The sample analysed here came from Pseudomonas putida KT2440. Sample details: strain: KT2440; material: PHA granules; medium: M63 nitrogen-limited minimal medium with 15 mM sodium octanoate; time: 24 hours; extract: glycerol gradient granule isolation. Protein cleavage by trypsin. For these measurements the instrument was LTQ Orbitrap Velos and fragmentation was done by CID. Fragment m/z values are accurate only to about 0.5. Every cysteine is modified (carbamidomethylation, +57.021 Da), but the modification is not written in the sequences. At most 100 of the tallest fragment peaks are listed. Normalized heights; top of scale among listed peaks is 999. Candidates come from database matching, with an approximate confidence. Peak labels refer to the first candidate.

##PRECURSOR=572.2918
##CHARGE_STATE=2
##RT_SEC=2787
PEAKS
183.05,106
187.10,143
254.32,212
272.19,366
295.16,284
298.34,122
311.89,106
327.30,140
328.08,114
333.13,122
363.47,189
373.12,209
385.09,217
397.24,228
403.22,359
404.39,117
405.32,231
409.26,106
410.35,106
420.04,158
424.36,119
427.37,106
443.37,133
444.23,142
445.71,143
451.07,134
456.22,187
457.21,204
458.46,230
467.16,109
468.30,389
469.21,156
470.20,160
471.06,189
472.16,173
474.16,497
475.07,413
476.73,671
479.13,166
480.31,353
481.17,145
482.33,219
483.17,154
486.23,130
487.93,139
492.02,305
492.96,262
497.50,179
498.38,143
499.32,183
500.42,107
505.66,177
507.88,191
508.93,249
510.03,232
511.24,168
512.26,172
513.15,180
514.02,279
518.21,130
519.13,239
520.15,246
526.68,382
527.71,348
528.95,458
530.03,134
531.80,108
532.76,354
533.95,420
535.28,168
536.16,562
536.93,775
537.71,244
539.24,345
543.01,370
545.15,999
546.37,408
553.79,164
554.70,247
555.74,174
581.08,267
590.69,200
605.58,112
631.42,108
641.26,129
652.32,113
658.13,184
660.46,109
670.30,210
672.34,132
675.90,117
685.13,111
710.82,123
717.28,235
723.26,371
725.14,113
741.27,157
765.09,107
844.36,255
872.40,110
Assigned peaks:
403.22 → y3 +MPR
474.16 → y4 +A
545.15 → y5 +A
844.36 → y8 +DAI
486.23 → b5
670.30 → b7 +IA
741.27 → b8 +A
872.40 → b9 +M
456.22 → y4-H2O
183.05 → b2-H2O
652.32 → b7-H2O
723.26 → b8-H2O
272.19 → y2 or a3
404.39 → y3 iso1
Possible identities:
- EAVDAIAAMPR (near certain, 99%)
Molecular formula: C48H82N14O16S; Precursor mass error: -5.5 ppm; Matched intensity: 18%; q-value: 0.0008; Protein's organism: Pseudomonas putida; Residues whose order the peaks leave open: E1-V3, D4-A5, P10-R11